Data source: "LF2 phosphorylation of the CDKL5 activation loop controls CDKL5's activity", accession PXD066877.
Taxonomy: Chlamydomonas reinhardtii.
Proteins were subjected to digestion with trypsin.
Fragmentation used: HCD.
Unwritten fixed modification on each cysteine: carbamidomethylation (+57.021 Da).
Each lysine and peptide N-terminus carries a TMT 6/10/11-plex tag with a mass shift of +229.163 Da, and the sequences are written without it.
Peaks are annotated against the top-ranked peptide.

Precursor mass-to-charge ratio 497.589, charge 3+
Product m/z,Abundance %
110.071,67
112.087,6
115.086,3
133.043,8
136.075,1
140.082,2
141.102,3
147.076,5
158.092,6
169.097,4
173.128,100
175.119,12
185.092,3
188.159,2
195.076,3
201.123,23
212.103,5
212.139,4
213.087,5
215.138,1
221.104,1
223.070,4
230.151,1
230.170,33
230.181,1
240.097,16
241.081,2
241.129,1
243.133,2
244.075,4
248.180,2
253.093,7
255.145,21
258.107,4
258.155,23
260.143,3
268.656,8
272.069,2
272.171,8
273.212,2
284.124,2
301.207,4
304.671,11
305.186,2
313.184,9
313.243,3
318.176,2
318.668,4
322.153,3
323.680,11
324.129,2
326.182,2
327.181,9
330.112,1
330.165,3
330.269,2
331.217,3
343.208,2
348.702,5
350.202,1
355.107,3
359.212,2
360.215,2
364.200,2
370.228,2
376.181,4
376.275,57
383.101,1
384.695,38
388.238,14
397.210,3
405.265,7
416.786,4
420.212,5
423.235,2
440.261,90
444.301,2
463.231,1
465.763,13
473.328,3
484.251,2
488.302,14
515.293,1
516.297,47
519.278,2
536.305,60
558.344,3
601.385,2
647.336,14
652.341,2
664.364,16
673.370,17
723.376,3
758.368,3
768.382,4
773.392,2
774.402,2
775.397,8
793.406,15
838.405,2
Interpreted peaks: {"y1 +R": 175.119, "y2 +P": 272.171, "y3 +A": 343.208, "y4 +P": 440.261, "y6 +PD": 652.341, "y7 +A": 723.376, "y8 +D": 838.405, "b1 +A": 301.207, "b2 +S": 388.238, "b3 +Q": 516.297, "b4++ +H": 327.181, "b5 +D": 768.382, "b5++": 384.695, "b6++ +A": 420.212, "y1-NH3": 158.092, "y2-NH3": 255.145, "y3-NH3": 326.182, "y4-NH3": 423.235, "b2-H2O": 370.228, "b4-H2O++": 318.176, "b4-NH3++": 318.668, "b5-NH3++": 376.181, "a1": 273.212, "a3": 488.302, "internal-DAP": 284.124, "internal-HDA": 324.129, "imm. H": 110.071, "imm. R-NH3": 112.087, "tag ion": 230.170}
Shortlist:
  ASQHDAPDPAPR, probability 0.99
Modifications: only the fixed ones
Molecular formula: C60[13C]4H100N19[15N]O21
Matched intensity: 42%
Bonds covered: 10 of 11
Source protein: Uncharacterized protein (CHLRE_01g009850v5, A0A2K3E5B7)
Position in protein: 83-94
Protein's organism: Chlamydomonas reinhardtii
Precursor neutral mass: 1489.745 Da